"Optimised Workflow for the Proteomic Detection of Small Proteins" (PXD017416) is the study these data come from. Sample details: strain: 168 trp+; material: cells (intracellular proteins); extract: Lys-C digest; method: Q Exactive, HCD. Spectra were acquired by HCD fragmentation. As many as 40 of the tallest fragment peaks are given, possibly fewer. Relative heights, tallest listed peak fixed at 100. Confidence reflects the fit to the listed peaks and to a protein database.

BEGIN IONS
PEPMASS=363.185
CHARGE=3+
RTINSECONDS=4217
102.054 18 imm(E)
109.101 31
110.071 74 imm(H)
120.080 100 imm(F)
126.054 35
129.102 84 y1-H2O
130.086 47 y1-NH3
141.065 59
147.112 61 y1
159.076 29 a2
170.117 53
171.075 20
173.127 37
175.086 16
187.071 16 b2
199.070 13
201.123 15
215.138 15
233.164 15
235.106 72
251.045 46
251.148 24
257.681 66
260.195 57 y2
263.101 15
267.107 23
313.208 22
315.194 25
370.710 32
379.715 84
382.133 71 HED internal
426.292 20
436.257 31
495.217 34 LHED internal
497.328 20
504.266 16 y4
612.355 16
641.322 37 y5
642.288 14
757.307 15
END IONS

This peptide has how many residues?
Peptide length = 9 residues.

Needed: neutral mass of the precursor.
A neutral mass of 1086.533 Da follows from (m/z − 1.00728) × 3.

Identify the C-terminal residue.
Lysine, K.

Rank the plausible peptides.
ADFLHEDLK
Conf.: 99%
Next best: none close

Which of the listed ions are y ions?
y1, y2, y4 and y5.

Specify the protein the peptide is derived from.
Small ribosomal subunit protein uS3 (rpsC, P21465), residues 29 to 37.